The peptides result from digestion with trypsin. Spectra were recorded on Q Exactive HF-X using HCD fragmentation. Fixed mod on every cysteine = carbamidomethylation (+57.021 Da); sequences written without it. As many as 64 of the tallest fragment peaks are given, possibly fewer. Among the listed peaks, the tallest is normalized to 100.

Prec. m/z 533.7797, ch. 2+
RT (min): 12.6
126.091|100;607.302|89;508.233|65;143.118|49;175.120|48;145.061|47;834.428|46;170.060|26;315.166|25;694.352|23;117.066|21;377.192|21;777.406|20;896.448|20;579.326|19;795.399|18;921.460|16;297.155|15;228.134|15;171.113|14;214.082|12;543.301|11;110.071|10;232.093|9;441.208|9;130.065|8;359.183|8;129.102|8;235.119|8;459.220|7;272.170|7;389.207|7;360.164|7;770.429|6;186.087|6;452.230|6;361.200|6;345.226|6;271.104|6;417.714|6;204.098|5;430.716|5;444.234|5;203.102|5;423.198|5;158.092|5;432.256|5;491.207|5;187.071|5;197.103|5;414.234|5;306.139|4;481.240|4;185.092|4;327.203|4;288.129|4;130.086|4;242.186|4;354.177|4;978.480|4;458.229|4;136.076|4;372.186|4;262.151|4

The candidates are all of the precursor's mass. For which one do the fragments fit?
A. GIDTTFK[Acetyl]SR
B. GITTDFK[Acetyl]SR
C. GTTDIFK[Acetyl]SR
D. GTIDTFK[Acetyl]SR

Best fit: B
b and y ion matches: 6 for A, 8 for B, 4 for C and 5 for D.

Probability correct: 99%
Fragment matches: 126.091 = immonium K(ac)-NH3, 143.118 = a2, 158.092 = y1-NH3, 171.113 = b2, 175.120 = y1, 262.151 = y2, 432.256 = y3, 579.326 = y4, 694.352 = y5, 795.399 = y6, 896.448 = y7